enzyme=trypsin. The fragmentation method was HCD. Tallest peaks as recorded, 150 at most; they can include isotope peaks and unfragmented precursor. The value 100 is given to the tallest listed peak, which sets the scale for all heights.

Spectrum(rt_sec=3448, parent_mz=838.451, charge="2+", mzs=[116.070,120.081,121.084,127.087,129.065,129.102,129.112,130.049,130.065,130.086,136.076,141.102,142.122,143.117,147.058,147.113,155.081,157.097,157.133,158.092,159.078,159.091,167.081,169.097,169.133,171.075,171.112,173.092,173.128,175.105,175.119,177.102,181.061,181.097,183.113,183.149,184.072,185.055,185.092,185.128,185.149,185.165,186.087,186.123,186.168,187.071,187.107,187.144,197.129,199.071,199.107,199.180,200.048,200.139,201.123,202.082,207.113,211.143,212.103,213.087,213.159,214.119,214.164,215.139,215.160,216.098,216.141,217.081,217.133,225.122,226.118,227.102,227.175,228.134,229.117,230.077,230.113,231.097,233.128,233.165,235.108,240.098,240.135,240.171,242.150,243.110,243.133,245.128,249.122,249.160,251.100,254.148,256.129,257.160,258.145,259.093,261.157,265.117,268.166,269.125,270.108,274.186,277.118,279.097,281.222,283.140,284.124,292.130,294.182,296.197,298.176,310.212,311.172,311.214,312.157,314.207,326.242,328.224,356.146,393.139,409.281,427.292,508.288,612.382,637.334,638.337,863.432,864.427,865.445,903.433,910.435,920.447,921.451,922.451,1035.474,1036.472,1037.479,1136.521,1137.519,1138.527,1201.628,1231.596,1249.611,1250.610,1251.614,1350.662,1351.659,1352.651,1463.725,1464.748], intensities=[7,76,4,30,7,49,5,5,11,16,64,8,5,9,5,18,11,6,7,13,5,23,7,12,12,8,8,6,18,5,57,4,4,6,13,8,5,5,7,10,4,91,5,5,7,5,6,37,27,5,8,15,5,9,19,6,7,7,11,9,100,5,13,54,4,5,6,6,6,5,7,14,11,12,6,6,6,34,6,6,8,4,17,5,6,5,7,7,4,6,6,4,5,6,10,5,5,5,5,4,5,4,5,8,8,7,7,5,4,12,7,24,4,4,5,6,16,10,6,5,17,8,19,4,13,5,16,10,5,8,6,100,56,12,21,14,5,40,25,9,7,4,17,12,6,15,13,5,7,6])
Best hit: VLLTLTDGPEESFVR (near certain, 99%)
Mods: none; Bonds covered: 11 of 14; Measured neutral mass: 1674.887 Da; Residues the ladder does not order: V1-L2, P9-E10, S12-F13
Assigned peaks: y8 (920.447); b2 (213.159); a2 (185.165); immonium F (120.081); y1 (175.119); y8 isotope (921.451); internal-LT (215.139); y10 (1136.521); internal-LT-CO (187.144); internal-EE-CO (231.097); internal-GP-CO (127.087); internal-LT-H2O (197.129); y10 isotope (1137.519); internal-LLT-H2O (310.212); y9 (1035.474); y4 (508.288); b4-H2O (409.281); y11 (1249.611); y7 (863.432); b3 (326.242); y12 (1350.662); internal-LL-CO (199.180); y9 isotope (1036.472); internal-PE (227.102); b2 isotope (214.164); y12 isotope (1351.659); y5 (637.334); y1-NH3 (158.092); y11 isotope (1250.610); y8 2nd isotope (922.451); internal-GP (155.081); internal-LL (227.175); internal-LLT (328.224); y10 2nd isotope (1138.527); internal-SF (235.108); b4 (427.292); internal-PE-CO (199.107); a2 isotope (186.168); internal-SF-CO (207.113); y13 (1463.725); internal-GPE (284.124); internal-TD (217.081); internal-LT isotope (216.141); internal-PEE (356.146); y2-NH3 (257.160); y11 2nd isotope (1251.614); internal-EE (259.093); y5 isotope (638.337); y9 2nd isotope (1037.479); internal-TD-H2O (199.071); immonium R (129.112); y12 2nd isotope (1352.651); internal-DGP (270.108); immonium F isotope (121.084); y11-H2O (1231.596); y2 (274.186); internal-LLT-H2O isotope (311.214)